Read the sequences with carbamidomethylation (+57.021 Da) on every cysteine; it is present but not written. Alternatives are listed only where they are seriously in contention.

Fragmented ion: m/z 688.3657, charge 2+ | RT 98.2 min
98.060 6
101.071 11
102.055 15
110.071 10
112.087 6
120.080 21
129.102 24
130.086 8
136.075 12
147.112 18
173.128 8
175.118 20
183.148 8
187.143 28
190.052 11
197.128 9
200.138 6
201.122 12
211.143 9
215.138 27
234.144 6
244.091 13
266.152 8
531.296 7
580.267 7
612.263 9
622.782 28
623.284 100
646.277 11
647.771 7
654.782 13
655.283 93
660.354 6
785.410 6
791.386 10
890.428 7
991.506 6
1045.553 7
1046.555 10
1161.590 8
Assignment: LTSEATIADVLDK
Confidence: 0.90
Chemical formula: C59H102N14O23
Monoisotopic mass: 1374.7242 Da
Error: -5.4 ppm
Backbone bonds with an ion: 3 of 12
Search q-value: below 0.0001
Protein match: Peroxisomal multifunctional enzyme type 2 (HSD17B4, A0A671UV56)
Residues: 422-434
Measured neutral mass: 1374.717 Da
Order taken from the database: L1-T2, S3-I7, A8-D12
Ions assigned:
E immonium	102.055
y1-H2O	129.102
y1-NH3	130.086
y1	147.112
a2	187.143
b2-H2O	197.128
b2	215.138
y6	660.354
y11	1161.590

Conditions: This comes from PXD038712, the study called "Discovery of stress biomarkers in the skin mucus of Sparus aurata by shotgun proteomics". This one is from Sparus aurata. Conditions of this sample: material: skin mucus; treatment: repeated net-handling. Protease for the digest: trypsin. What were the spectra measured on? Q Exactive.